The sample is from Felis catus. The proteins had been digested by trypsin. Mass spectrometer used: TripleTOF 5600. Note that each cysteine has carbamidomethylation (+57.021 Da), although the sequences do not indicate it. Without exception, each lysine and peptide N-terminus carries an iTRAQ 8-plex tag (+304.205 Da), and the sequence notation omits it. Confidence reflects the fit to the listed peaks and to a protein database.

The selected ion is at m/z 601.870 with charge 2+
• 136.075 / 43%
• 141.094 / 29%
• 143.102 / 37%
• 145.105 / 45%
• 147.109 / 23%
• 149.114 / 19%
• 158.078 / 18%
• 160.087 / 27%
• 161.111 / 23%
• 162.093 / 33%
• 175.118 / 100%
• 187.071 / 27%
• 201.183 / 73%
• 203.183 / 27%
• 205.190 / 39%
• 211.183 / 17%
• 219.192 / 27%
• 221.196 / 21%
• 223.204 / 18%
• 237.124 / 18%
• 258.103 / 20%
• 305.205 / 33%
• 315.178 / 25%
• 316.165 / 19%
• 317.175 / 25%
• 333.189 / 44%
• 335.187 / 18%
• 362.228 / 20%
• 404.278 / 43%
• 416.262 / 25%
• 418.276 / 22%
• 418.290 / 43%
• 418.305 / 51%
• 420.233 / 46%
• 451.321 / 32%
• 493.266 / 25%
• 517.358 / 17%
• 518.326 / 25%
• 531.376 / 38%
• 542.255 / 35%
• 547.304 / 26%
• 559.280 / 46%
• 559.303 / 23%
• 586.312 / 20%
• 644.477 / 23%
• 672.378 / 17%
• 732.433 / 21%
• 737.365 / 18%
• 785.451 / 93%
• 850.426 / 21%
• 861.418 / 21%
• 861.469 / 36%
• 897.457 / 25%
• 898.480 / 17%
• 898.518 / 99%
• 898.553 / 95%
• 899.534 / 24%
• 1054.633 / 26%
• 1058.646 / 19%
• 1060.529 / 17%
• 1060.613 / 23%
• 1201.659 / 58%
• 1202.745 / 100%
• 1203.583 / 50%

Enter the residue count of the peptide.
The peptide has 8 residues.

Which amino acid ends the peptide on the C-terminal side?
R, that is, arginine.

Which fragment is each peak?
175.118 = y1 +R, 333.189 = y3 +GT, 559.280 = y5 +PE, 672.378 = y6 +I, 785.451 = y7 +L, 418.290 = b1 +I, 531.376 = b2 +L, 644.477 = b3 +I, 315.178 = y3-H2O, 316.165 = y3-NH3, 542.255 = y5-NH3, 1202.745 = precursor

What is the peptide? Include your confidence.
ILIPEGTR [95%]